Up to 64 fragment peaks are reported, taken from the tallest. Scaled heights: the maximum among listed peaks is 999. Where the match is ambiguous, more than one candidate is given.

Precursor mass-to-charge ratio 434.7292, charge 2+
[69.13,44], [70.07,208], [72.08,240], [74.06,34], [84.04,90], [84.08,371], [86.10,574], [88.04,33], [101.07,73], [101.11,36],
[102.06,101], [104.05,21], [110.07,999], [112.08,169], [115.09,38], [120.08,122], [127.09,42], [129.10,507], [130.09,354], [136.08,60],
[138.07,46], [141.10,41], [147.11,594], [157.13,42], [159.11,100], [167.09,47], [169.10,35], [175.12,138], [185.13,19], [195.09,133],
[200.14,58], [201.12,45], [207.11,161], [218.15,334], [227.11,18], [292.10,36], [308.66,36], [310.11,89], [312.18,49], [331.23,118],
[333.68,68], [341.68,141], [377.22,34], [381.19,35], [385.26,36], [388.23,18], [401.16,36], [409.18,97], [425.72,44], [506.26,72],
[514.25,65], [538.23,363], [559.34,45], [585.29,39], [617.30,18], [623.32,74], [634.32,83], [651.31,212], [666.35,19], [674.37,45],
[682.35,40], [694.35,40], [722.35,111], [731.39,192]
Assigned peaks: 147.11: y1 +K, 218.15: y2 +A, 331.23: y3 +L, 559.34: y5 +VE, 674.37: y6 +D, 731.39: y7 +G, 195.09: b2 +HG, 310.11: b3 +D, 409.18: b4 +V, 538.23: b5 +E, 651.31: b6 +L, 722.35: b7 +A, 129.10: y1-H2O, 130.09: y1-NH3, 200.14: y2-H2O, 201.12: y2-NH3, 292.10: b3-H2O, 167.09: a2, 381.19: a4, 623.32: a6, 694.35: a7, 425.72: precursor-H2O++, 157.13: int(LA-CO), 185.13: int(LA), 401.16: int(GDVE), 72.08: imm(V), 84.04: imm(E-H2O), 84.08: imm(K-NH3), 86.10: imm(L/I), 88.04: imm(D), 101.11: imm(K), 102.06: imm(E), 110.07: imm(H)
First choice: HGDVELAK
Confidence: 0.99
Modified residues: none
Intensity explained: 75%
Cleavages seen: 7 of 7
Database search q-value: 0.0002
Residues whose order the peaks leave open: none

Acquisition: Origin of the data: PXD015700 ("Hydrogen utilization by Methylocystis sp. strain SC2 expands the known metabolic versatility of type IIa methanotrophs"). Sample from Methylocystis hydrogenophila. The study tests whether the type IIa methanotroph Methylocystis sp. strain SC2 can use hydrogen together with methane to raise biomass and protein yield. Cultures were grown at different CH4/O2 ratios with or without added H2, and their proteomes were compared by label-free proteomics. Recorded for this sample: strain: SC2; material: cells. The protease used was trypsin. The mass spectrometer used for acquisition was Q Exactive.